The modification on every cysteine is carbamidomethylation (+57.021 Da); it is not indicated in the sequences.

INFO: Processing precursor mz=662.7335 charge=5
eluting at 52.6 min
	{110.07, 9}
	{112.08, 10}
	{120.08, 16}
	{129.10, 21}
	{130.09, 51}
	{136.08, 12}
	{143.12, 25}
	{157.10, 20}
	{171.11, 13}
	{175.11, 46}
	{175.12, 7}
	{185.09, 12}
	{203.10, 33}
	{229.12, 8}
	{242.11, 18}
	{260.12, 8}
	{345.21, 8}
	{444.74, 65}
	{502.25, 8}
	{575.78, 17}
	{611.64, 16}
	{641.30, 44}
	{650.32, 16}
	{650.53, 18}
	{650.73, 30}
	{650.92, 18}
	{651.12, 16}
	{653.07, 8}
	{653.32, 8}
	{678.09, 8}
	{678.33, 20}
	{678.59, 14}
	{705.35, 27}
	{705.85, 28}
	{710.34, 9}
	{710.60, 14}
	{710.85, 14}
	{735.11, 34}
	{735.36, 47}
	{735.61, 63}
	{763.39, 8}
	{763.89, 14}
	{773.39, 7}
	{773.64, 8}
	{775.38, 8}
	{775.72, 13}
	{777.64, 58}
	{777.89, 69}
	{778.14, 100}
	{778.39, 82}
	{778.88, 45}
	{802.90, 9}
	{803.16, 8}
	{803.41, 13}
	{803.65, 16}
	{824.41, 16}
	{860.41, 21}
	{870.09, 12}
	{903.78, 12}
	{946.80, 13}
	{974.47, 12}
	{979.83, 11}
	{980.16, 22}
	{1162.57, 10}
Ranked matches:
1) TTGIVETHFTFKDLYFKMFDVGGQRSER, firm
Modifications: none
Elemental formula: C150H225N39O44S
Theoretical neutral mass: 3308.6288 Da
Bonds covered: 17 of 27
From protein: Guanine nucleotide-binding protein G(i) subunit alpha-3 (GNAI3, P08754)
Position in protein: 181-208
Measured neutral mass: 3308.631 Da
Annotation:
110.07  imm H
120.08  imm F
136.08  imm Y
175.11  a2+
175.12  y1+
185.09  b2-H2O+
203.10  b2+
242.11  b3-H2O+
260.12  b3+
444.74  y8++
502.25  y9++
575.78  y10++
611.64  y15+++
641.30  y11++
705.35  y12++
705.85  y12++ 13C
775.38  y19+++
775.72  y19+++ 13C
778.88  y13++
824.41  y20+++
860.41  y14++
870.09  y21+++
903.78  y22+++
946.80  y23+++
974.47  y16++
1162.57  y19++

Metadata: organism=Homo sapiens. The protease used was trypsin. Spectra were acquired by HCD fragmentation.